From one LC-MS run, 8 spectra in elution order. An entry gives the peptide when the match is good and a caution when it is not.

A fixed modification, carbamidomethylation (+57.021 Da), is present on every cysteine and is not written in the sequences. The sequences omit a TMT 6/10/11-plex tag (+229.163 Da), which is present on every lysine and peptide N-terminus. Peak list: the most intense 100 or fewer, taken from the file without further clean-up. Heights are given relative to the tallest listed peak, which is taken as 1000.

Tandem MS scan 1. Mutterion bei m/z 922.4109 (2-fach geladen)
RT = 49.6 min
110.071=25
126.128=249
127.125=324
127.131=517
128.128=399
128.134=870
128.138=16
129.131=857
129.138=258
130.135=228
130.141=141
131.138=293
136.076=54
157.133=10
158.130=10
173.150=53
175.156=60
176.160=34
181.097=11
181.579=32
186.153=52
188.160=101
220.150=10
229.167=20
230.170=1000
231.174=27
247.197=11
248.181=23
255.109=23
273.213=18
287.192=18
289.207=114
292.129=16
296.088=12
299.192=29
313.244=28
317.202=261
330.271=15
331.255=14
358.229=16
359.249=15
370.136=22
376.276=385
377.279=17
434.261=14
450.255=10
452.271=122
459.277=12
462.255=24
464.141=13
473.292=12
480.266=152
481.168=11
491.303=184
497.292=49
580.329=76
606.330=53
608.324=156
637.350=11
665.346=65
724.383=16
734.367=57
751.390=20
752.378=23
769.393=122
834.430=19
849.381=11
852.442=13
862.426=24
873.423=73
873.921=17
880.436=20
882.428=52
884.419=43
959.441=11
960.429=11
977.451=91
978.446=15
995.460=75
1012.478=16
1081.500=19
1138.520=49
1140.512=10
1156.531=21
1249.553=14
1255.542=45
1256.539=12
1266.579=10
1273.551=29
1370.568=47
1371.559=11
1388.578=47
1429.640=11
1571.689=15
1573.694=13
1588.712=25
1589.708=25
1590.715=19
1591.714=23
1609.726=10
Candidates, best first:
1. SYQGS(+79.97)QDYDDK 0.99
Calculated monoisotopic mass: 1842.8079 Da
Matched intensity: 86%
Species: Plasmodium falciparum
Precursor neutral mass: 1842.807 Da
Residues whose order the peaks leave open: none
Explained peaks: y1 +K = 376.276, y2 +D = 491.303, y3 +D = 606.330, y4 +Y = 769.393, y5 +D = 884.419, y6 +Q = 1012.478, b1 +S = 317.202, b2 +Y = 480.266, b3 +Q = 608.324, b4 +G = 665.346, y1-NH3 = 359.249, y2-H2O = 473.292, y6-NH3 = 995.460, y7-H3PO4 = 1081.500, y8-H3PO4 = 1138.520, y9-H3PO4 = 1266.579, y10-H3PO4 = 1429.640, b2-H2O = 462.255, b5-H3PO4 = 734.367, b6-H3PO4 = 862.426, b7-H3PO4 = 977.451, b8-H3PO4 = 1140.512, b9-H3PO4 = 1255.542, b10-H3PO4 = 1370.568, a1 = 289.207, a2 = 452.271, a3 = 580.329, a4 = 637.350, precursor-H3PO4(2+) = 873.423, YQ internal = 292.129, imm. Y = 136.076, cleaved tag = 230.170, reporter ion = 126.128, reporter ion = 127.125, reporter ion = 127.131, reporter ion = 128.128, reporter ion = 128.134, reporter ion = 128.138, reporter ion = 129.131, reporter ion = 129.138, reporter ion = 130.135, reporter ion = 130.141, reporter ion = 131.138, cleaved tag M+1 = 231.174, y1 M+1 = 377.279, precursor-H3PO4(2+) M+1 = 873.921, b7-H3PO4 M+1 = 978.446, b9-H3PO4 M+1 = 1256.539

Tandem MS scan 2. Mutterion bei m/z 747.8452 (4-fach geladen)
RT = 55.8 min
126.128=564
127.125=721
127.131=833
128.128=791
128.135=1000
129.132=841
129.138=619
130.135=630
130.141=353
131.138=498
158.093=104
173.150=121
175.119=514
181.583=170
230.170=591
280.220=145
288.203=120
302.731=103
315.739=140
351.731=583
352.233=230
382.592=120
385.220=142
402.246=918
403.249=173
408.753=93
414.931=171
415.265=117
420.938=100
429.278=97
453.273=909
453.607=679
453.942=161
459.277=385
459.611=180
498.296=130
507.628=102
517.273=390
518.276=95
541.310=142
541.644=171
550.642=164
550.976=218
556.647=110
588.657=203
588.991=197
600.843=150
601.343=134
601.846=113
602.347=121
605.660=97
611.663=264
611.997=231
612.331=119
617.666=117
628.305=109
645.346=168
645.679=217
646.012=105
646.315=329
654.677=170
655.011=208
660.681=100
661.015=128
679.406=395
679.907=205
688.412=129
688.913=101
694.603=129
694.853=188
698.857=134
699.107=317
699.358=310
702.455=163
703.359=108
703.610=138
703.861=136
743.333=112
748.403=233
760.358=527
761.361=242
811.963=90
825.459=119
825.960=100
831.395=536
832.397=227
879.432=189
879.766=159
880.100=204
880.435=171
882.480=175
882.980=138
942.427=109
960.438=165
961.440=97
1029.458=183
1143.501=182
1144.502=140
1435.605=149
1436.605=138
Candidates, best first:
1. KDNKS(+79.97)DYENS(+79.97)EANEDNIR 0.99
Calculated monoisotopic mass: 2987.3519 Da
Matched intensity: 60%
Species: Plasmodium falciparum
Precursor neutral mass: 2987.352 Da
Residues whose order the peaks leave open: K1-D2, K4-S10
Explained peaks: y1 +R = 175.119, y2 +I = 288.203, y3 +N = 402.246, y4 +D = 517.273, y5 +E = 646.315, y6 +N = 760.358, y7 +A = 831.395, y8 +E = 960.438, b2 +KD = 702.455, b2(2+) = 351.731, b3(2+) +N = 408.753, y1-NH3 = 158.093, y3-NH3 = 385.220, y5-H2O = 628.305, y8-H2O = 942.427, y9-H3PO4 = 1029.458, y10-H3PO4 = 1143.501, y12-H3PO4 = 1435.605, b6-H3PO4(2+) = 679.406, b8-H3PO4(2+) = 825.459, b9-H3PO4(2+) = 882.480, cleaved tag = 230.170, reporter ion = 126.128, reporter ion = 127.125, reporter ion = 127.131, reporter ion = 128.128, reporter ion = 128.135, reporter ion = 129.132, reporter ion = 129.138, reporter ion = 130.135, reporter ion = 130.141, reporter ion = 131.138, b2(2+) M+1 = 352.233, y3 M+1 = 403.249, y4 M+1 = 518.276, b6-H3PO4(2+) M+1 = 679.907, y6 M+1 = 761.361, b8-H3PO4(2+) M+1 = 825.960, y7 M+1 = 832.397, b9-H3PO4(2+) M+1 = 882.980, y8 M+1 = 961.440, y10-H3PO4 M+1 = 1144.502, y12-H3PO4 M+1 = 1436.605

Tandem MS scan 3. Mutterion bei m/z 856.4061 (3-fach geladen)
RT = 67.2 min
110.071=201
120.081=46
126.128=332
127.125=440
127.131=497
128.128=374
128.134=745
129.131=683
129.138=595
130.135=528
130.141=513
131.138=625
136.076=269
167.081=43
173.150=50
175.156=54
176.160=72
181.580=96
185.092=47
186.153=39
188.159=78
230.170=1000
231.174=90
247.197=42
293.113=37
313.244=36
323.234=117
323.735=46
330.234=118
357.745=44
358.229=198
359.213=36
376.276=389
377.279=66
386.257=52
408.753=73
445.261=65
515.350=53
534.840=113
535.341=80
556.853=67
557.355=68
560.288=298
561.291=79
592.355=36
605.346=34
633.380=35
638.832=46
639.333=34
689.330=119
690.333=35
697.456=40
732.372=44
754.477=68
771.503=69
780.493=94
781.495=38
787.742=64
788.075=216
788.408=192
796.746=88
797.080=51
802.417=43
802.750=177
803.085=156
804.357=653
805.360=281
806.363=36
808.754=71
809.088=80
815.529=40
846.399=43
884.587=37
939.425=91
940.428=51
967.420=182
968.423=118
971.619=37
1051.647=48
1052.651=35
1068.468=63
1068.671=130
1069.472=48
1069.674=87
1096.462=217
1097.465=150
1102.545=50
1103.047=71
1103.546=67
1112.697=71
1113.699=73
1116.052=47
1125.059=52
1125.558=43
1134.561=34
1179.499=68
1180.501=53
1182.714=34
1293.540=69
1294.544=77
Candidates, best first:
1. QSDEDYEM(+15.99)NPSITS(+79.97)LRK 0.90
Calculated monoisotopic mass: 2566.2028 Da
Matched intensity: 75%
Species: Plasmodium falciparum
Precursor neutral mass: 2566.196 Da
Residues whose order the peaks leave open: M8-S14, L15-R16
Explained peaks: y1 +K = 376.276, y3(2+) +LR = 323.234, b1 +Q = 358.229, b2 +S = 445.261, b3 +D = 560.288, b4 +E = 689.330, b5 +D = 804.357, b6 +Y = 967.420, b7 +E = 1096.462, y2-NH3 = 515.350, y4-H3PO4(2+) = 357.745, y5-H3PO4 = 815.529, y8-H3PO4 = 1112.697, y8-H3PO4(2+) = 556.853, b8-CH4SO = 1179.499, b9-CH4SO = 1293.540, a1 = 330.234, a6 = 939.425, a7 = 1068.468, imm. Y = 136.076, cleaved tag = 230.170, reporter ion = 126.128, reporter ion = 127.125, reporter ion = 127.131, reporter ion = 128.128, reporter ion = 128.134, reporter ion = 129.131, reporter ion = 129.138, reporter ion = 130.135, reporter ion = 130.141, reporter ion = 131.138, cleaved tag M+1 = 231.174, y3(2+) M+1 = 323.735, y1 M+1 = 377.279, y8-H3PO4(2+) M+1 = 557.355, b3 M+1 = 561.291, b4 M+1 = 690.333, b5 M+1 = 805.360, b5 M+2 = 806.363, a6 M+1 = 940.428, b6 M+1 = 968.423, a7 M+1 = 1069.472, b7 M+1 = 1097.465, y8-H3PO4 M+1 = 1113.699, b8-CH4SO M+1 = 1180.501, b9-CH4SO M+1 = 1294.544

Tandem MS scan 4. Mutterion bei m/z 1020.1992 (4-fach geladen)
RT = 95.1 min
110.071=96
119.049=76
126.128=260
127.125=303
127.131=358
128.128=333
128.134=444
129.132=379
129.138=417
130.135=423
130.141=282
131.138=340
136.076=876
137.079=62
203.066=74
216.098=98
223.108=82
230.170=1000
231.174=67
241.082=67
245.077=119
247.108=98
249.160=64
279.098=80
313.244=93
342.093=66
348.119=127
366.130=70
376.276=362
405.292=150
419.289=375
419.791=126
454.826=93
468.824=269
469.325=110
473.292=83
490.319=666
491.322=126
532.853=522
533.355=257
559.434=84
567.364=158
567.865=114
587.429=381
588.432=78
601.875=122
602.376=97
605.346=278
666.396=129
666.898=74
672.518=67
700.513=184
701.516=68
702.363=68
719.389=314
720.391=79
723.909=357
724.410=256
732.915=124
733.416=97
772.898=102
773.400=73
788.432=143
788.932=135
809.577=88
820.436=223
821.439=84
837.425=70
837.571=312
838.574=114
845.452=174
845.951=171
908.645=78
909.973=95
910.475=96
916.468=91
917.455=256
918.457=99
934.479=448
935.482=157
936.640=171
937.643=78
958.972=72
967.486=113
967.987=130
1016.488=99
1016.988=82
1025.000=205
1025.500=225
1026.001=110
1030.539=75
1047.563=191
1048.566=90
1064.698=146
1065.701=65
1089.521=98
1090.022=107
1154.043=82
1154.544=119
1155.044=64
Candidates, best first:
1. KIHVQS(+79.97)S(+79.97)EDENEDDEEYDSYINTNDNK 0.35
2. KIHVQS(+79.97)SEDENEDDEEYDS(+79.97)YINTNDNK 0.30
3. KIHVQS(+79.97)SEDENEDDEEY(+79.97)DSYINTNDNK 0.25
The fragments leave the site open.
Species: Plasmodium falciparum
Precursor neutral mass: 4076.768 Da
Explained peaks under the best match: y1 +K = 376.276, y2 +N = 490.319, y3 +D = 605.346, y4 +N = 719.389, y5 +T = 820.436, y6 +N = 934.479, y7 +I = 1047.563, b1 +K = 587.429, b2 +I = 700.513, b3 +H = 837.571, b3(2+) = 419.289, b4 +V = 936.640, b4(2+) = 468.824, b5 +Q = 1064.698, b5(2+) = 532.853, y2-NH3 = 473.292, y4-NH3 = 702.363, y6-H2O = 916.468, y6-NH3 = 917.455, y7-NH3 = 1030.539, b6-H3PO4(2+) = 567.364, b9-H3PO4(2+) = 772.898, b10-H3PO4(2+) = 837.425, a1 = 559.434, a2 = 672.518, a3 = 809.577, a4 = 908.645, DS internal = 203.066, NT internal = 216.098, ED internal = 245.077, YD internal = 279.098, YDS-H2O internal = 348.119, YDS internal = 366.130, imm. H = 110.071, imm. Y = 136.076, cleaved tag = 230.170, reporter ion = 126.128, reporter ion = 127.125, reporter ion = 127.131, reporter ion = 128.128, reporter ion = 128.134, reporter ion = 129.132, reporter ion = 129.138, reporter ion = 130.135, reporter ion = 130.141, reporter ion = 131.138, imm. Y M+1 = 137.079, cleaved tag M+1 = 231.174, b3(2+) M+1 = 419.791, b4(2+) M+1 = 469.325, y2 M+1 = 491.322, b5(2+) M+1 = 533.355, b6-H3PO4(2+) M+1 = 567.865, b1 M+1 = 588.432, b2 M+1 = 701.516, y4 M+1 = 720.391, b9-H3PO4(2+) M+1 = 773.400, y5 M+1 = 821.439, b3 M+1 = 838.574, y6-NH3 M+1 = 918.457, y6 M+1 = 935.482, b4 M+1 = 937.643, y7 M+1 = 1048.566, b5 M+1 = 1065.701

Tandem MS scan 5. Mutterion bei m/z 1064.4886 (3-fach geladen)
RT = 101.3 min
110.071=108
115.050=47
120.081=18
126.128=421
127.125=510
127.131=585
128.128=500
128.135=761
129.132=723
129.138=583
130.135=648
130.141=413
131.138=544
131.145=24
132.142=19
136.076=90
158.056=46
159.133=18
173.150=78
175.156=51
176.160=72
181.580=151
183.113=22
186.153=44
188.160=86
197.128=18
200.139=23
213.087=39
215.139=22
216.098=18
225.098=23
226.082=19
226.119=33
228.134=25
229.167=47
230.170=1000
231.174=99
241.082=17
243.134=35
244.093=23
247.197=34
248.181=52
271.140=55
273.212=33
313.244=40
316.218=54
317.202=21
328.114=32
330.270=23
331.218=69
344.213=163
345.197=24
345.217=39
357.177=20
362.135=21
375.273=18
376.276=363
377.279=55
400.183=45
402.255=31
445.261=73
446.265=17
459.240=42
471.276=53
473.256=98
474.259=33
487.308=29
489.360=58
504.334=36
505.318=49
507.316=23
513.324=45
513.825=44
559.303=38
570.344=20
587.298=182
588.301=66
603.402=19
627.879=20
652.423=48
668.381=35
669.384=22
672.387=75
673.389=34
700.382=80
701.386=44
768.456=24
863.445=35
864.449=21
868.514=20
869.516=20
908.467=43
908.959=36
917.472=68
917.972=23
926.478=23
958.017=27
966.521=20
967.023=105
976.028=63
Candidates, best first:
1. NENIYES(+79.97)YEEY(+79.97)DIDKYEK 0.40
2. NENIYES(+79.97)Y(+79.97)EEYDIDKYEK 0.30
3. NENIYESY(+79.97)EEY(+79.97)DIDKYEK 0.15
The fragments leave the site open.
Precursor neutral mass: 3190.444 Da
Explained peaks under the best match: y1 +K = 376.276, y2 +E = 505.318, y3 +Y = 668.381, y4(2+) +K = 513.324, b1 +N = 344.213, b2 +E = 473.256, b3 +N = 587.298, b4 +I = 700.382, b5 +Y = 863.445, y2-H2O = 487.308, a1 = 316.218, a2 = 445.261, a3 = 559.303, a4 = 672.387, ENI internal = 357.177, imm. Y = 136.076, cleaved tag = 230.170, reporter ion = 126.128, reporter ion = 127.125, reporter ion = 127.131, reporter ion = 128.128, reporter ion = 128.135, reporter ion = 129.132, reporter ion = 129.138, reporter ion = 130.135, reporter ion = 130.141, reporter ion = 131.138, reporter ion = 131.145, reporter ion M+1 = 132.142, cleaved tag M+1 = 231.174, b1 M+1 = 345.217, y1 M+1 = 377.279, a2 M+1 = 446.265, b2 M+1 = 474.259, y4(2+) M+1 = 513.825, b3 M+1 = 588.301, y3 M+1 = 669.384, a4 M+1 = 673.389, b4 M+1 = 701.386, b5 M+1 = 864.449

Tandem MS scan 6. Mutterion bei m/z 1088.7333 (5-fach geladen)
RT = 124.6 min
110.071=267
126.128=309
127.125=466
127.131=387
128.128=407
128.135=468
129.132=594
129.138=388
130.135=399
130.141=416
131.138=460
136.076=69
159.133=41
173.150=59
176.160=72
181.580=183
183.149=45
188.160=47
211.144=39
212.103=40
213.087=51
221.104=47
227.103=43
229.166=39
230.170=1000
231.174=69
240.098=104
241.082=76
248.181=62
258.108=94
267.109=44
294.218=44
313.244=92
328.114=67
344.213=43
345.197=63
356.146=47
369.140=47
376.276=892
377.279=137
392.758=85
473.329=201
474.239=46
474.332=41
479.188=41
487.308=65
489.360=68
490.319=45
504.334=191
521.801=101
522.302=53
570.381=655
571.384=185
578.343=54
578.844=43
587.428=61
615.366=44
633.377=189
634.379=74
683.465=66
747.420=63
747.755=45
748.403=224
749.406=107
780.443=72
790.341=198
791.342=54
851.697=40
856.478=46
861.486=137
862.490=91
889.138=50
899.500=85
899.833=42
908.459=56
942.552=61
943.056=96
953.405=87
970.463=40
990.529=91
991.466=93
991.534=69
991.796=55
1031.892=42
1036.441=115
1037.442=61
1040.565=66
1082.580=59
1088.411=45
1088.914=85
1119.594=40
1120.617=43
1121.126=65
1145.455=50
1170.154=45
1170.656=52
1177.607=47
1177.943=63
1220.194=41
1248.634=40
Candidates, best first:
1. KQS(+79.97)EEIIEEKPEEVVEQVEET(+79.97)HEEPLEQEQELDEQK 0.90
Calculated monoisotopic mass: 5438.6242 Da
Matched intensity: 64%
Species: Plasmodium falciparum
Precursor neutral mass: 5438.630 Da
Residues whose order the peaks leave open: Q2-Q30
Explained peaks: y1 +K = 376.276, y2 +Q = 504.334, y3 +E = 633.377, y4 +D = 748.403, y5 +L = 861.486, y6 +E = 990.529, b1 +K = 587.428, b1(2+) = 294.218, y2-NH3 = 487.308, y3-H2O = 615.366, b3-H3PO4(2+) = 392.758, b5-H3PO4(2+) = 521.801, b6-H3PO4(2+) = 578.343, b10-H3PO4(2+) = 942.552, PEE internal = 356.146, imm. H = 110.071, cleaved tag = 230.170, reporter ion = 126.128, reporter ion = 127.125, reporter ion = 127.131, reporter ion = 128.128, reporter ion = 128.135, reporter ion = 129.132, reporter ion = 129.138, reporter ion = 130.135, reporter ion = 130.141, reporter ion = 131.138, cleaved tag M+1 = 231.174, y1 M+1 = 377.279, b5-H3PO4(2+) M+1 = 522.302, b6-H3PO4(2+) M+1 = 578.844, y3 M+1 = 634.379, y4 M+1 = 749.406, y5 M+1 = 862.490, b10-H3PO4(2+) M+1 = 943.056, y6 M+1 = 991.534

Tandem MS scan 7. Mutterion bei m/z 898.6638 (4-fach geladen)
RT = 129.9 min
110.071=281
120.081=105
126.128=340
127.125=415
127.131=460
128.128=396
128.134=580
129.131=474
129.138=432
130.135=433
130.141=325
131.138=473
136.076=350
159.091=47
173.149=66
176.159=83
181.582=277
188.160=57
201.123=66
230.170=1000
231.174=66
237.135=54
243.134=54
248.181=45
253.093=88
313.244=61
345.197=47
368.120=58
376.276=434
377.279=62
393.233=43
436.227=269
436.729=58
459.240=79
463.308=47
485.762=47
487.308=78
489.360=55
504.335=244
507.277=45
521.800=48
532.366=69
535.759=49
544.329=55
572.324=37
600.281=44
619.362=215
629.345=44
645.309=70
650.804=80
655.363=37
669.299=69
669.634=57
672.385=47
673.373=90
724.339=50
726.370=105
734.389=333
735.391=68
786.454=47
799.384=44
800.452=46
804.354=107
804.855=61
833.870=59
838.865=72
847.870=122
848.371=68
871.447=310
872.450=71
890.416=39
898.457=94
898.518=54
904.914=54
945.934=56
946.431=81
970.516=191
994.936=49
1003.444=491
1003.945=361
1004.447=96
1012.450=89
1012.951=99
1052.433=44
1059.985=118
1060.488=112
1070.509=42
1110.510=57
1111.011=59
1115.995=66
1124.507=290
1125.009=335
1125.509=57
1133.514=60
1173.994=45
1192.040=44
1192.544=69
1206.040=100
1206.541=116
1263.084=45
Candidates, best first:
1. YNYERDETFCSLT(+79.97)DLEYIVHDDQK 0.75
2. YNYERDETFCS(+79.97)LTDLEYIVHDDQK 0.25
The fragments leave the site open.
Species: Plasmodium falciparum
Precursor neutral mass: 3590.626 Da
Explained peaks under the best match: y1 +K = 376.276, y2 +Q = 504.335, y3 +D = 619.362, y4 +D = 734.389, y5 +H = 871.447, y5(2+) = 436.227, y6 +V = 970.516, y6(2+) = 485.762, y9(3+) +EYI = 459.240, b1 +Y = 393.233, b2 +N = 507.277, b4 +YE = 799.384, b6 +RD = 1070.509, b6(2+) = 535.759, b7(2+) +E = 600.281, b8(2+) +T = 650.804, b9(2+) +F = 724.339, b10(2+) +C = 804.354, b11(2+) +S = 847.870, b14(2+) +LT(+79.97)D = 1052.433, y2-NH3 = 487.308, b11-H2O(2+) = 838.865, b13-H3PO4(2+) = 945.934, b14-H3PO4(2+) = 1003.444, b15-H3PO4(2+) = 1059.985, b16-H3PO4(2+) = 1124.507, b17-H3PO4(2+) = 1206.040, SL internal = 201.123, VH internal = 237.135, LE internal = 243.134, HD internal = 253.093, HDD internal = 368.120, imm. H = 110.071, imm. F = 120.081, imm. Y = 136.076, cleaved tag = 230.170, reporter ion = 126.128, reporter ion = 127.125, reporter ion = 127.131, reporter ion = 128.128, reporter ion = 128.134, reporter ion = 129.131, reporter ion = 129.138, reporter ion = 130.135, reporter ion = 130.141, reporter ion = 131.138, cleaved tag M+1 = 231.174, y1 M+1 = 377.279, y5(2+) M+1 = 436.729, y4 M+1 = 735.391, b10(2+) M+1 = 804.855, b11(2+) M+1 = 848.371, y5 M+1 = 872.450, b13-H3PO4(2+) M+1 = 946.431, b14-H3PO4(2+) M+1 = 1003.945, b14-H3PO4(2+) M+2 = 1004.447, b15-H3PO4(2+) M+1 = 1060.488, b16-H3PO4(2+) M+1 = 1125.009, b16-H3PO4(2+) M+2 = 1125.509, b17-H3PO4(2+) M+1 = 1206.541

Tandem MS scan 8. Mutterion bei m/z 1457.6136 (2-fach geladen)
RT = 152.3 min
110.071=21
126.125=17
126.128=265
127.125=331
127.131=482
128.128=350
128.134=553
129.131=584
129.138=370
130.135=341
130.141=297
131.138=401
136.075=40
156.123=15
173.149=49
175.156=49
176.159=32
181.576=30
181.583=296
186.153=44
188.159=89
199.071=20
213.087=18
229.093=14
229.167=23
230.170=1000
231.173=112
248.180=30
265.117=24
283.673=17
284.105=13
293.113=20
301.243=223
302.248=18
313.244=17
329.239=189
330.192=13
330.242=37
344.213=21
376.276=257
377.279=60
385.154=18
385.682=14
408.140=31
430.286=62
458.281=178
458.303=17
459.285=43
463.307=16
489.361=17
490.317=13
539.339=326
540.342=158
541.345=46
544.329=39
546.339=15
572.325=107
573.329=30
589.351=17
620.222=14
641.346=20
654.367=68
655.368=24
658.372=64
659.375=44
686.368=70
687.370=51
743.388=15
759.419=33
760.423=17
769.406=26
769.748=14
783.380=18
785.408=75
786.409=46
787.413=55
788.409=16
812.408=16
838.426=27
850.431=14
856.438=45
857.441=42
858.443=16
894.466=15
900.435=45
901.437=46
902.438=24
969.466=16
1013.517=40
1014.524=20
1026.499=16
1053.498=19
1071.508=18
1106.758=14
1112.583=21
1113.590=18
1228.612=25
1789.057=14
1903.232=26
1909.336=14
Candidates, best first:
1. VENNTS(+79.97)MT(+79.97)EYEDVIDMDYK 0.45
2. VENNTS(+79.97)MTEY(+79.97)EDVIDMDYK 0.40
3. VENNTSMT(+79.97)EY(+79.97)EDVIDMDYK 0.10
The fragments leave the site open.
Species: Plasmodium falciparum
Precursor neutral mass: 2913.213 Da
Explained peaks under the best match: y1 +K = 376.276, y2 +Y = 539.339, y3 +D = 654.367, y4 +M = 785.408, y5 +D = 900.435, y6 +I = 1013.517, y7 +V = 1112.583, b1 +V = 329.239, b2 +E = 458.281, b3 +N = 572.325, b4 +N = 686.368, b5 +T = 787.413, b5-H2O = 769.406, b6-H3PO4 = 856.438, a1 = 301.243, a2 = 430.286, a3 = 544.329, a4 = 658.372, a5 = 759.419, NN internal = 229.093, EY-CO internal = 265.117, EY internal = 293.113, YED internal = 408.140, imm. Y = 136.075, cleaved tag = 230.170, reporter ion = 126.125, reporter ion = 126.128, reporter ion = 127.125, reporter ion = 127.131, reporter ion = 128.128, reporter ion = 128.134, reporter ion = 129.131, reporter ion = 129.138, reporter ion = 130.135, reporter ion = 130.141, reporter ion = 131.138, cleaved tag M+1 = 231.173, a1 M+1 = 302.248, b1 M+1 = 330.242, y1 M+1 = 377.279, b2 M+1 = 459.285, y2 M+1 = 540.342, y2 M+2 = 541.345, b3 M+1 = 573.329, y3 M+1 = 655.368, a4 M+1 = 659.375, b4 M+1 = 687.370, a5 M+1 = 760.423, y4 M+1 = 786.409, b6-H3PO4 M+1 = 857.441, b6-H3PO4 M+2 = 858.443, y5 M+1 = 901.437, y5 M+2 = 902.438, y6 M+1 = 1014.524, y7 M+1 = 1113.590

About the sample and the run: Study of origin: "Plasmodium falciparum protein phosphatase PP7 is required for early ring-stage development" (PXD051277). The sample originates from Plasmodium falciparum 3D7. Protease for the digest: trypsin. Peptides were fragmented with HCD and the spectra were recorded on Orbitrap Eclipse.